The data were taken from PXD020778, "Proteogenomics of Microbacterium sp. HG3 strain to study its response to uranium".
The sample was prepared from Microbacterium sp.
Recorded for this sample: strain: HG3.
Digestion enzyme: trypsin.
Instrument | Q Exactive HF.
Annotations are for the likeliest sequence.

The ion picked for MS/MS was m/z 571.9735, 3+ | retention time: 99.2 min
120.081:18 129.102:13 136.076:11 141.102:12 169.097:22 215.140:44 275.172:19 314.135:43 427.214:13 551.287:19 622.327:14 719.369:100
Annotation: 275.172 = y3 +AGK; 551.287 = y5 +FE; 622.327 = y6 +A; 719.369 = y7 +P; 129.102 = y1-H2O; 215.140 = a2; 141.102 = internal PA-CO; 169.097 = internal PA; 314.135 = internal PTD; 120.081 = F immonium
Peptide candidates:
* ELPTDIAAALPAFEAGK	90%
Modifications: none
Molecular formula: C78H124N18O25
Monoisotopic mass: 1712.8985 Da
Precursor error: +0.1 ppm
Share of listed intensity explained: 93%
Bonds covered: 4 of 16
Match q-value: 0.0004
Observed mass: 1712.899 Da
Order not fixed by the main ion series: E1-L10, F13-E14, A15-K17